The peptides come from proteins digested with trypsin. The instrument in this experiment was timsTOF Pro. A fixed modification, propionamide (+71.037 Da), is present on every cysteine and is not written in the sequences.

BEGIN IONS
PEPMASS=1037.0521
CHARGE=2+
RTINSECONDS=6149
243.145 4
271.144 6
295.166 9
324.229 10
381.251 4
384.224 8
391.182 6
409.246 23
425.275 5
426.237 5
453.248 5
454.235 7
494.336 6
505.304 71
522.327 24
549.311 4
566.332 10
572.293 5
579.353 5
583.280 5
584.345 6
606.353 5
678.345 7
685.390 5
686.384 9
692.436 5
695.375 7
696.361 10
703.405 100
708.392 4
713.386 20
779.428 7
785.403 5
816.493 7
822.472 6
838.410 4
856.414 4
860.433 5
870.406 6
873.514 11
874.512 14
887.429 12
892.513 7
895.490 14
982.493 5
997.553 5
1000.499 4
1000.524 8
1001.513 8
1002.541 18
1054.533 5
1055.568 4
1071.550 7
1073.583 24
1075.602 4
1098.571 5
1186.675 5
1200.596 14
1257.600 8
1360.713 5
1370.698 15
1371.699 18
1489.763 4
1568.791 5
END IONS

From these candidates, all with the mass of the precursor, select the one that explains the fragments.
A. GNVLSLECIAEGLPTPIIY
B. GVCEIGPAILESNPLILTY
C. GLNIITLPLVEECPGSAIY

Selected: A, GNVLSLECIAEGLPTPIIY. How many b and y ions does each candidate match? 22 for A, 0 for B and 1 for C.

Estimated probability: 0.99
Identified fragments: 243.145 is a_3+, 271.144 is b_3+, 295.166 is y_2+, 324.229 is internal PII, 384.224 is b_4+, 409.246 is internal LPTP, 425.275 is internal TPII, 453.248 is b_5-H2O+, 454.235 is b_5-NH3+, 505.304 is y_4+, 522.327 is internal PTPII, 566.332 is b_6-H2O+, 584.345 is b_6+, 606.353 is y_5+, 685.390 is y_6-H2O+, 695.375 is b_7-H2O+, 696.361 is b_7-NH3+, 703.405 is y_6+, 713.386 is b_7+, 816.493 is y_7+, 870.406 is b_8-NH3+, 873.514 is y_8+, 887.429 is b_8+, 982.493 is b_9-H2O+, 1000.524 is b_9+, 1002.541 is y_9+, 1054.533 is b_10-NH3+, 1055.568 is y_10-H2O+, 1071.550 is b_10+, 1073.583 is y_10+, 1186.675 is y_11+, 1200.596 is b_11+, 1257.600 is b_12+, 1360.713 is y_12+, 1370.698 is b_13+, 1371.699 is b_13+ M+1, 1489.763 is y_13+, 1568.791 is b_15+